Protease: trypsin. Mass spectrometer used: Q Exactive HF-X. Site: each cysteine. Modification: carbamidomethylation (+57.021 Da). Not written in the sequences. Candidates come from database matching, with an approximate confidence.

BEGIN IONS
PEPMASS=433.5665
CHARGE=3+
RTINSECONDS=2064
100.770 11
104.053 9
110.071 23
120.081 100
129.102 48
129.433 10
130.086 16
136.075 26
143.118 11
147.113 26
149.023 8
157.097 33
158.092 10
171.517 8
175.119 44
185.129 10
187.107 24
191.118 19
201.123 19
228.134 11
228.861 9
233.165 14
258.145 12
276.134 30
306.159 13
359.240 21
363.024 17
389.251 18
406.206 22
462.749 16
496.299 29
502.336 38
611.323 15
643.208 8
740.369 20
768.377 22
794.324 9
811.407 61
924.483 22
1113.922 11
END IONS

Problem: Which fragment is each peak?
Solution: 120.081 Imm-F; 811.407 y7; 129.102 a2; 175.119 y1; 157.097 b2; 276.134 internal-GAF; 496.299 y4; 110.071 Imm-H; 406.206 y7++; 924.483 y8; 359.240 y3; 740.369 y6; 462.749 y8++; 611.323 y5; 228.134 b3; 158.092 y1-NH3; 185.129 internal-LA

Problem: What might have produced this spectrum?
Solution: VGAFLAEDHALR (confidence 99%)

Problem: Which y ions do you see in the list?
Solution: y1, y3, y4, y5, y6, y7 and y8.

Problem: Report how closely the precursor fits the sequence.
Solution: The theoretical value, m/z 433.5666, yields a relative error of -0.2 ppm.